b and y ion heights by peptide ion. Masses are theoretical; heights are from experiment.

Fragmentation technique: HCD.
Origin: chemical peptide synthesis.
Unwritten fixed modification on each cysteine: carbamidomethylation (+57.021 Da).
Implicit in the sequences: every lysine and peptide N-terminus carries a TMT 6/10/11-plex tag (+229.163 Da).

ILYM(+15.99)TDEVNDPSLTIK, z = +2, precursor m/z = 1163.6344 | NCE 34
343.25 / 43 = b(1); 376.28 / 46 = y(1); 456.34 / 40 = b(2); 489.36 / 19 = y(2); 590.41 / 22 = y(3); 619.40 / 29 = b(3); 703.49 / 7 = y(4); 766.44 / 3 = b(4);
790.52 / 3 = y(5); 887.58 / 100 = y(6); 982.51 / 8 = b(6); 1002.60 / 5 = y(7); 1111.55 / 5 = b(7); 1116.65 / 8 = y(8); 1210.62 / 2 = b(8); 1215.71 / 3 = y(9);
1324.67 / 2 = b(9); 1344.76 / 2 = y(10); 1439.69 / 8 = b(10); 1459.78 / 3 = y(11); 1560.83 / 3 = y(12)

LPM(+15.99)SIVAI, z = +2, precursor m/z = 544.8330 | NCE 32
132.10 / 26 = y(1); 203.14 / 52 = y(2); 302.21 / 5 = y(3); 343.25 / 24 = b(1); 587.34 / 33 = b(3); 674.37 / 100 = b(4); 787.46 / 97 = b(5); 886.53 / 39 = b(6);
957.56 / 12 = b(7)

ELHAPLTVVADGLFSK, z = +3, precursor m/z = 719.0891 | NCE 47
305.18 / 86 = b(3)(2+); 340.70 / 60 = b(4)(2+); 359.21 / 36 = b(1); 376.28 / 27 = y(1); 389.23 / 24 = b(5)(2+); 445.77 / 18 = b(6)(2+); 463.31 / 41 = y(2); 472.30 / 66 = b(2);
496.29 / 6 = b(7)(2+); 545.83 / 2 = b(8)(2+); 609.36 / 87 = b(3); 610.38 / 49 = y(3); 680.39 / 100 = b(4); 723.46 / 5 = y(4); 777.45 / 1 = b(5); 780.48 / 16 = y(5);
890.53 / 2 = b(6); 895.51 / 8 = y(6); 966.55 / 8 = y(7); 991.58 / 1 = b(7); 1065.61 / 3 = y(8)

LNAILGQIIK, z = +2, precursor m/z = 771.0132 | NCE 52
343.25 / 51 = b(1); 376.28 / 27 = y(1); 457.30 / 100 = b(2); 489.36 / 13 = y(2); 528.33 / 70 = b(3); 602.44 / 3 = y(3); 641.42 / 28 = b(4); 754.50 / 9 = b(5);
787.52 / 2 = y(5); 811.52 / 7 = b(6); 900.61 / 2 = y(6); 939.58 / 3 = b(7)

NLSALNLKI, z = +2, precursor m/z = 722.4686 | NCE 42
344.21 / 100 = b(1); 457.30 / 41 = b(2); 489.36 / 48 = y(2); 544.33 / 66 = b(3); 602.44 / 26 = y(3); 615.37 / 70 = b(4); 656.92 / 16 = b(8)(2+); 716.49 / 31 = y(4);
728.45 / 41 = b(5); 829.57 / 16 = y(5); 842.49 / 54 = b(6); 900.61 / 15 = y(6); 955.58 / 18 = b(7); 987.64 / 20 = y(7); 1100.72 / 9 = y(8)

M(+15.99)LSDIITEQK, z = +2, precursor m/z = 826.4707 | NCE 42
376.28 / 100 = y(1); 377.21 / 36 = b(1); 490.29 / 4 = b(2); 504.33 / 74 = y(2); 633.38 / 39 = y(3); 692.35 / 17 = b(4); 734.42 / 59 = y(4); 805.43 / 6 = b(5);
847.51 / 25 = y(5); 918.52 / 2 = b(6); 960.59 / 19 = y(6); 1019.56 / 1 = b(7); 1075.62 / 11 = y(7); 1162.65 / 10 = y(8); 1275.74 / 5 = y(9)

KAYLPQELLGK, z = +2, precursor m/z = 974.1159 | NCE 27
376.28 / 19 = y(1); 433.30 / 50 = y(2); 546.38 / 24 = y(3); 587.43 / 47 = b(1); 644.89 / 14 = b(7)(2+); 658.47 / 20 = b(2); 659.47 / 33 = y(4); 701.43 / 14 = b(8)(2+);
757.97 / 16 = b(9)(2+); 786.48 / 10 = b(10)(2+); 788.51 / 8 = y(5); 821.53 / 27 = b(3); 934.61 / 100 = b(4); 1013.62 / 97 = y(7); 1126.70 / 17 = y(8); 1288.77 / 14 = b(7);
1289.77 / 20 = y(9); 1360.80 / 26 = y(10); 1401.85 / 12 = b(8); 1514.93 / 20 = b(9)

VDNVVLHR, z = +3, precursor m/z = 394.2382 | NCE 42
156.59 / 3 = y(2)(2+); 175.12 / 57 = y(1); 213.13 / 1 = y(3)(2+); 312.18 / 20 = y(2); 329.24 / 22 = b(1); 425.26 / 39 = y(3); 444.27 / 100 = b(2); 524.33 / 18 = y(4);
558.31 / 70 = b(3); 657.38 / 6 = b(4)